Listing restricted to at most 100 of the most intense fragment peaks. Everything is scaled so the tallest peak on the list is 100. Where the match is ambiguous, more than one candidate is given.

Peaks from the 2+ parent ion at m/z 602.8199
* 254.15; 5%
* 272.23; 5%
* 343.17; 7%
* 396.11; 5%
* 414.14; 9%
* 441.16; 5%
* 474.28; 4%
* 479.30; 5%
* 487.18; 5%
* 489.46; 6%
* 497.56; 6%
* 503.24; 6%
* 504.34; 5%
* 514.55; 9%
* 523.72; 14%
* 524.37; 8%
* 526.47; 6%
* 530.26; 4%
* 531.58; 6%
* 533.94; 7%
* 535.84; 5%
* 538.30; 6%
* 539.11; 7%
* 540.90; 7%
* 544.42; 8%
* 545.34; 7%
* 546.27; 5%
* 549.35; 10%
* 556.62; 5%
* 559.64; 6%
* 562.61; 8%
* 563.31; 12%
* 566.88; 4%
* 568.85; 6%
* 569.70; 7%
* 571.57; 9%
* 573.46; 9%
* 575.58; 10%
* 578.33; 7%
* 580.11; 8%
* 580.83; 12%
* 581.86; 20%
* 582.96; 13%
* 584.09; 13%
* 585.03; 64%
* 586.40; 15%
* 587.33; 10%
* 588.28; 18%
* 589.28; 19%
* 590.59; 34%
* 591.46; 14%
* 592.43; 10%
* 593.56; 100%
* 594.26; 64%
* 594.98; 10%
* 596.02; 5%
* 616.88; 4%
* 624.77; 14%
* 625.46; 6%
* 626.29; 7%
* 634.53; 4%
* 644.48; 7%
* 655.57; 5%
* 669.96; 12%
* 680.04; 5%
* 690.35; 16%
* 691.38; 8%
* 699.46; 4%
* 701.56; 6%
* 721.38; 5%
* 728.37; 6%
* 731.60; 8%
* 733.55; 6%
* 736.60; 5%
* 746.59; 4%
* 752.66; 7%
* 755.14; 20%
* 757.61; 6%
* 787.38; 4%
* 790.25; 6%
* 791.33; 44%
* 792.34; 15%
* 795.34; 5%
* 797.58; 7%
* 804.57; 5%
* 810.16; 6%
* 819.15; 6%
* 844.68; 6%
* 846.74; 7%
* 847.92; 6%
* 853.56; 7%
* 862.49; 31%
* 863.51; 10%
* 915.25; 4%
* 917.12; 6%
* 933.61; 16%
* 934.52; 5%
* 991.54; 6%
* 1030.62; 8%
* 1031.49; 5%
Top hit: ASLAATTDWIR
Estimated probability: 99%
Elemental formula: C53H85N15O17 | Precursor error: +0.4 ppm | Matched intensity: 30% | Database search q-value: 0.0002 | Protein: Pullulanase (KP509_33G061600, A0A8T2QRH3) | Order not shown by the fragments: A1-S2, W9-I10
Peak annotations: y3 (474.28), y4 (589.28), y5 (690.35), y6 (791.33), y7 (862.49), y8 (933.61), y9^2+ (523.72), b3 (272.23), b4 (343.17), b5 (414.14), b10 (1030.62), b3-H2O (254.15), prec-H2O^2+ (593.56), y5 M+1 (691.38), y6 M+1 (792.34), y7 M+1 (863.51), y8 M+1 (934.52), b10 M+1 (1031.49)

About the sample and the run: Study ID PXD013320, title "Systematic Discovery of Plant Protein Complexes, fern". Sample from Ceratopteris richardii. Sample conditions: run type: fraction series; material: frond extract; extract: native extract, size exclusion chromatography. Digest: trypsin. What were the spectra measured on? Orbitrap Fusion. Fragment tolerance: 0.5 m/z.